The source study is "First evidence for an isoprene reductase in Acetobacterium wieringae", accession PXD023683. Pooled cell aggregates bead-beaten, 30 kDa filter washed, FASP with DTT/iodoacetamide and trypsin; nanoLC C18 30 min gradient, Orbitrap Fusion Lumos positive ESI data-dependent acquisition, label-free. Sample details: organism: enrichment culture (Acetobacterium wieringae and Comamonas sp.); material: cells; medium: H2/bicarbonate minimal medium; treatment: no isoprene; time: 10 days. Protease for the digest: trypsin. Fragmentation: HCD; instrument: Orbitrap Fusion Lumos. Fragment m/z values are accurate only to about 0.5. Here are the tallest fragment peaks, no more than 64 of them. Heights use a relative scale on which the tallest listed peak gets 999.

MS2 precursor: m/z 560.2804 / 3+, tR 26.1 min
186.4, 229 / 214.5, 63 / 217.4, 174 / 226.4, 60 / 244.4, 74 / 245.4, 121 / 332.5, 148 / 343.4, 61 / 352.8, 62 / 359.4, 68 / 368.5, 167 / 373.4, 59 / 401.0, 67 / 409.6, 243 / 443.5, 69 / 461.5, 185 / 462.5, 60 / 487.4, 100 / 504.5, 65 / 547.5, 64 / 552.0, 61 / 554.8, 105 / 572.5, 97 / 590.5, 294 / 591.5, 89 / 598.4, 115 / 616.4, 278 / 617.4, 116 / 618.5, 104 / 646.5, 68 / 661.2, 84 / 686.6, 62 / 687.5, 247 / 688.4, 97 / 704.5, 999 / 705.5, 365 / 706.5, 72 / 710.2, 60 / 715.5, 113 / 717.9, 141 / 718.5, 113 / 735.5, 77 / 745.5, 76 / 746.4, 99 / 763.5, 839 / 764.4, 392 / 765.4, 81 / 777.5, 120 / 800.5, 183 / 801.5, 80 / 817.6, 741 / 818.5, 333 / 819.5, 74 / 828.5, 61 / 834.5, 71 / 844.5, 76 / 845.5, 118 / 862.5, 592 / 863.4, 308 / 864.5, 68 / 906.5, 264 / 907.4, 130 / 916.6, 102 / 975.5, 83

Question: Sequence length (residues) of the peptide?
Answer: 14 residues.

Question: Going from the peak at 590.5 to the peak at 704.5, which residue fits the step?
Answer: They sit 114.0 apart, and that matches asparagine (N) (residue mass 114.0).

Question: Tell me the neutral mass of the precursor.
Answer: 1677.819 Da, from (m/z − 1.00728) × 3.

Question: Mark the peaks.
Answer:
| m/z | ion |
|---|---|
| 332.5 | y3 +GKK |
| 461.5 | y4 +E |
| 590.5 | y5 +E |
| 704.5 | y6 +N |
| 352.8 | y6 2+ |
| 817.6 | y7 +L |
| 409.6 | y7 2+ |
| 916.6 | y8 +V |
| 661.2 | y11 2+ +KEF |
| 245.4 | b2 +DE |
| 487.4 | b4 +NK |
| 244.4 | b4 2+ |
| 616.4 | b5 +E |
| 763.5 | b6 +F |
| 862.5 | b7 +V |
| 975.5 | b8 +L |
| 443.5 | y4-H2O |
| 572.5 | y5-H2O |
| 686.6 | y6-H2O |
| 687.5 | y6-NH3 |
| 800.5 | y7-NH3 |
| 598.4 | b5-H2O |
| 745.5 | b6-H2O |
| 746.4 | b6-NH3 |
| 735.5 | a6 |
| 554.8 | parent-H2O 3+ |
| 462.5 | y4 isotope |
| 591.5 | y5 isotope |
| 617.4 | b5 isotope |
| 688.4 | y6-NH3 isotope |
| 705.5 | y6 isotope |
| 764.4 | b6 isotope |
| 801.5 | y7-NH3 isotope |
| 818.5 | y7 isotope |
| 863.4 | b7 isotope |

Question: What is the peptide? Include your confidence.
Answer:
- DENKEFVLNEEGKK (99%)

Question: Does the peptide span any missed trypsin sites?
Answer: Number missed: 2, directly after K4 and K13.

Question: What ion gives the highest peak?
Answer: The peak at m/z 704.5 belongs to y6, i.e. the last 6 residues (NEEGKK), charge 1+.

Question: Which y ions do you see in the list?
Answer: y3, y4, y5, y6, y7, y8 and y11.